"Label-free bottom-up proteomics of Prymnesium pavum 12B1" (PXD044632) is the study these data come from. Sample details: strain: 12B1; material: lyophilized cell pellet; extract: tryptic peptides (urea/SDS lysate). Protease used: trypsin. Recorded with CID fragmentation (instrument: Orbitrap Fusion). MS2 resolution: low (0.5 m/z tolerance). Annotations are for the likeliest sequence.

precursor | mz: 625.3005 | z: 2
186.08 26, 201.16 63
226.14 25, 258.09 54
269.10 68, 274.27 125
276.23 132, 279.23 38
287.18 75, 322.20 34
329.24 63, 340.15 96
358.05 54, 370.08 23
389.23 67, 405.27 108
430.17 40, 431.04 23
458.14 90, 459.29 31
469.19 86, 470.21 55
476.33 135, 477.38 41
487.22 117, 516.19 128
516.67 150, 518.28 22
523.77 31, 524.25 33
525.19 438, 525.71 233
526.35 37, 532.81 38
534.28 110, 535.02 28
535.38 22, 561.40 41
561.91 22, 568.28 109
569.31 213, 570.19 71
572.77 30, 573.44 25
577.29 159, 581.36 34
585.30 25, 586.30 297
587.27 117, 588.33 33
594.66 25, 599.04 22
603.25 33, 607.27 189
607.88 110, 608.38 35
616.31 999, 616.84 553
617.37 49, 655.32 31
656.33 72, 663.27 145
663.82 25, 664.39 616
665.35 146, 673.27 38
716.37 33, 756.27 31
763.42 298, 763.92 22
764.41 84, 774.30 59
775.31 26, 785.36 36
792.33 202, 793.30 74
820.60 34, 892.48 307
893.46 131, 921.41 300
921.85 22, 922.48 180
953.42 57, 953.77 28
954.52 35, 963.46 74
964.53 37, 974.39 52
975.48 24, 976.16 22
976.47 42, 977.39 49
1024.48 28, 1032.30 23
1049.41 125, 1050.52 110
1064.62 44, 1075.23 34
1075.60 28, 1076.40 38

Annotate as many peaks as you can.
616.31 [p-H2O 2+] | 763.42 [y7] | 476.33 [y4] | 276.23 [y2] | 487.22 [b6] | 469.19 [b6-H2O] | 389.23 [y3] | 774.30 [b9] | 477.38 [y4 iso1] | 430.17 [b5] | 756.27 [b9-H2O] | 1075.60 [b12] | 775.31 [b9 iso1]

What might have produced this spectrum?
1) ADATAGASESITR: probable
2) ADAATGASESITR: outside chance

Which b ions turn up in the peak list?
b5, b6, b9 and b12.

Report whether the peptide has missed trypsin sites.
No site was missed.

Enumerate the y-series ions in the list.
y2, y3, y4 and y7.